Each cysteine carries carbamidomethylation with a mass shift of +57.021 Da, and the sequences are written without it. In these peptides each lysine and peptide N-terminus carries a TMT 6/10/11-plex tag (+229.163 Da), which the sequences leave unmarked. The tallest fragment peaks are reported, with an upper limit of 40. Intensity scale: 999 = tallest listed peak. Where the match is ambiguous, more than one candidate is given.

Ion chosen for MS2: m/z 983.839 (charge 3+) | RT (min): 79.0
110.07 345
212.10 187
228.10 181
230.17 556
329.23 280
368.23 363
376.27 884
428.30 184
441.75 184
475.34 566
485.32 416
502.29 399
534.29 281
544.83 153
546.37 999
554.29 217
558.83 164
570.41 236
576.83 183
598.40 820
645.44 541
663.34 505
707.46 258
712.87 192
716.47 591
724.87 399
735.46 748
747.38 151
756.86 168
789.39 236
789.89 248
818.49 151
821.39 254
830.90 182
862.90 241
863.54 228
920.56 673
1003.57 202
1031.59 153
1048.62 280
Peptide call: VVGIHM(ox)QGIGCDEM(ox)LQGFAVAVK
Est. probability: 99%
Other contenders: n/a
Elemental formula: C123[13C]8H215N31[15N]2O37S3
Cleavages seen: 17 of 22
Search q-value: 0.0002
Protein: Glutathione reductase, mitochondrial (Gsr, P47791)
Protein positions: 452-474
Taxon: Mus musculus
Order not fixed by the main ion series: Q7-G8, I9-D12, M14-L15
Annotation:
y(1) 376.27
y(2) 475.34
y(3) 546.37
y(4) 645.44
y(5) 716.47
y(6) 863.54
y(7) 920.56
y(8) 1048.62
b(1) 329.23
b(2) 428.30
b(3) 485.32
b(4) 598.40
b(5) 735.46
b(5) 2+ 368.23
b(6) 2+ 441.75
b(8) 2+ 534.29
b(12) 2+ 756.86
b(13) 2+ 821.39
y(8)-NH3 1031.59
b(6)-CH4SO 818.49
b(8)-CH4SO 1003.57
a(4) 570.41
a(5) 707.46
immonium H 110.07
whole tag 230.17

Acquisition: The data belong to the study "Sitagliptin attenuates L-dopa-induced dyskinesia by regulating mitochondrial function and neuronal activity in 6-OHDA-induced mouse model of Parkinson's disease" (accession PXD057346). Material from Mus musculus was analysed. Sample details: run type: fraction series; material: striatum; mixed conditions: vehicle + L-dopa and sitagliptin + L-dopa; fraction: fraction 09. The sample was digested using trypsin. Recorded with HCD fragmentation (instrument: Orbitrap Exploris 240).